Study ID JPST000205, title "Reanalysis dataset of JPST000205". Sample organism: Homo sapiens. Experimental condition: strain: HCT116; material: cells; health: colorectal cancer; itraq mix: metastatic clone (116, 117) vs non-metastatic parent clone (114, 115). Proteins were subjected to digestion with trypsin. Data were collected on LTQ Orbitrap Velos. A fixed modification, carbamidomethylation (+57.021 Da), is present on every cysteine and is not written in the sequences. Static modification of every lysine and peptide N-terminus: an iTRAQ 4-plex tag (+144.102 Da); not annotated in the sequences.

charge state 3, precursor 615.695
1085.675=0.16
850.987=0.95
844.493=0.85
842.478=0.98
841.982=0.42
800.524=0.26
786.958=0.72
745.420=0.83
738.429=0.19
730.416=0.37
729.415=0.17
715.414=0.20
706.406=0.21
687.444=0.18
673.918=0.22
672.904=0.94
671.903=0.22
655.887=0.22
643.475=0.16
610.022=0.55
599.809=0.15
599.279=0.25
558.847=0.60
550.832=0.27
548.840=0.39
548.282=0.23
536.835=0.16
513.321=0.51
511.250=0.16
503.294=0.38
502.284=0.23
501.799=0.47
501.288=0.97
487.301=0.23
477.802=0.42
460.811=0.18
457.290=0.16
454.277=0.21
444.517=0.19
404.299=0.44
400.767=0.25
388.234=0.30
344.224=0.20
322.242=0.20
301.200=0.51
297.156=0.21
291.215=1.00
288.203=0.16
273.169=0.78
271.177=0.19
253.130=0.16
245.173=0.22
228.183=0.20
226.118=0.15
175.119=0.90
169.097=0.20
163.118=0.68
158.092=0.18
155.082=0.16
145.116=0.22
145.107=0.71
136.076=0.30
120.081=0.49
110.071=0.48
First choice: QLDDLKVELSQLR
Chance of being right: 99%
Modifications: only the fixed ones
Calculated mass: 1844.0611 Da
Intensity explained: 36%
Bonds covered: 10 of 12
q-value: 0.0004
Precursor neutral mass: 1844.063 Da
Order taken from the database: D4-L5, E8-L9
Peaks accounted for: y10^2 672.904, y1 175.119, y7 844.493, y6 745.420, b1 273.169, y12^2 786.958, y8^2 558.847, precursor-NH3^3 610.022, y4 503.294, y11^2 730.416, b7^2 550.832, b4-NH3 599.279, a1 245.173, b10-H2O^2 706.406, b10^2 715.414, y2-NH3 271.177, y1-NH3 158.092, y2 288.203